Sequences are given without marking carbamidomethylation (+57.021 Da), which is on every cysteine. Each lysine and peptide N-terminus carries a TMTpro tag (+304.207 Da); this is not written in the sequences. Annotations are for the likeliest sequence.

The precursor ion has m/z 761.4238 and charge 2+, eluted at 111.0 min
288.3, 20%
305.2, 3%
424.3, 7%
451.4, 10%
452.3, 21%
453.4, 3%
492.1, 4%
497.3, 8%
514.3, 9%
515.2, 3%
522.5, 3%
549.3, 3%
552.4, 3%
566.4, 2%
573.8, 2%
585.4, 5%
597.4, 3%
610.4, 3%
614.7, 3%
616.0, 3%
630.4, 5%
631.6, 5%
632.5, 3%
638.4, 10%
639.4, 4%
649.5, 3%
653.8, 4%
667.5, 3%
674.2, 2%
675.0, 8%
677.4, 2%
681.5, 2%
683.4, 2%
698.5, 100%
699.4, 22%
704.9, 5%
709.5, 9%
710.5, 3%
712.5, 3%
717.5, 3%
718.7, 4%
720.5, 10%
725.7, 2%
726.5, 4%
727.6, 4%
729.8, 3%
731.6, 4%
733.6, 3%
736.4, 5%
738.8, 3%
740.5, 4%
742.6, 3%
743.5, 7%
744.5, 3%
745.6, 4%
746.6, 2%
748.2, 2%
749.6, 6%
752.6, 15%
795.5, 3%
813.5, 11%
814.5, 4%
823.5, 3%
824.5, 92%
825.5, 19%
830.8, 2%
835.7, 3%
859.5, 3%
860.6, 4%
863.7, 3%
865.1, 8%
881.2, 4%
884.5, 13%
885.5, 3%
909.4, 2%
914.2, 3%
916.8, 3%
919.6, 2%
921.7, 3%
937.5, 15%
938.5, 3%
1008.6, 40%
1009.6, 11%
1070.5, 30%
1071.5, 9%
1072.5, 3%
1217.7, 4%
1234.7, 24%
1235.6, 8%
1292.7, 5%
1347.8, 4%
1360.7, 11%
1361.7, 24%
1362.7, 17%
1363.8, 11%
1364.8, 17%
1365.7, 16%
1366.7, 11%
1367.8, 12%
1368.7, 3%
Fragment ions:
- y2, 288.3
- a1, 424.3
- b1, 452.3
- b1 M+1, 453.4
- y4-NH3, 497.3
- y4, 514.3
- y4 M+1, 515.2
- y5, 585.4
- a2, 610.4
- b2, 638.4
- b2 M+1, 639.4
- y6, 698.5
- y6 M+1, 699.4
- b3, 709.5
- b3 M+1, 710.5
- prec-H2O(2+), 752.6
- y7-H2O, 795.5
- y7, 813.5
- y7 M+1, 814.5
- b4, 824.5
- b4 M+1, 825.5
- y8, 884.5
- y8 M+1, 885.5
- b5-H2O, 919.6
- b5, 937.5
- b5 M+1, 938.5
- b6, 1008.6
- b6 M+1, 1009.6
- y9, 1070.5
- y9 M+1, 1071.5
- b8, 1234.7
- b8 M+1, 1235.6
- b9, 1347.8
Likeliest peptide: FWADLAPELR (prob. 99%)
Elemental formula: C66[13C]7H109N15[15N]2O18
Calculated mass: 1520.8312 Da
Mass error: +1.2 ppm
Neutral mass: 1520.833 Da

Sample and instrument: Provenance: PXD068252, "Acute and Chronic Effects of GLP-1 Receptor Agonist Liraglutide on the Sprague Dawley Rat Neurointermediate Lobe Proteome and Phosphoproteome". Sample species: Rattus norvegicus. Experimental condition: material: neurointermediate lobe of pituitary; strain: Sprague Dawley; fraction: 12. Protease: trypsin. How were the spectra acquired? On Orbitrap Fusion Lumos, using CID. Fragment m/z values are accurate only to about 0.5.